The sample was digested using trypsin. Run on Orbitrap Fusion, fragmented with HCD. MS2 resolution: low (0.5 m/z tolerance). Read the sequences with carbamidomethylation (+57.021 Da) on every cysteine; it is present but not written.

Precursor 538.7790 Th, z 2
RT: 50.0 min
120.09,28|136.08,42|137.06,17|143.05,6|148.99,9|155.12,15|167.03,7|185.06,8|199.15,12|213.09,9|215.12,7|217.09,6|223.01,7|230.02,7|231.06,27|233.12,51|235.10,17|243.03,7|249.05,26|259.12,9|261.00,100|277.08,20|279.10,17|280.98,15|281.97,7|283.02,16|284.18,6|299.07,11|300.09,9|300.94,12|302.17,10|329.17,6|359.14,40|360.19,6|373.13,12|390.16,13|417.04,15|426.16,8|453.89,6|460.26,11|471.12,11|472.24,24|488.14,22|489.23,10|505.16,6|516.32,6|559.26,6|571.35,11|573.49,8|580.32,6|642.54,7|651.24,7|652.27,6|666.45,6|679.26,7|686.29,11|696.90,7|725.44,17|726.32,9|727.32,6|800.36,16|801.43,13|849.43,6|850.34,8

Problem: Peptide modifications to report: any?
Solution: Yes, the peptide has a heavy SILAC label on K9.

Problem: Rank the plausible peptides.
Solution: EFNDVIGFK[Label:13C(6)15N(2)] [99%]

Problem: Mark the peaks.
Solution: imm. F 120.09; y_1 155.12; a_2 249.05; b_2-H2O 259.12; b_2 277.08; y_2 302.17; y_3 359.14; y_3 M+1 360.19; b_3-H2O 373.13; y_4 472.24; b_4-H2O 488.14; y_5 571.35; y_6 686.29; y_7 800.36

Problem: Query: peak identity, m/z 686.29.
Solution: The ion at m/z 686.29 is y_6, corresponding to the last 6 residues (DVIGFK), charge 1+.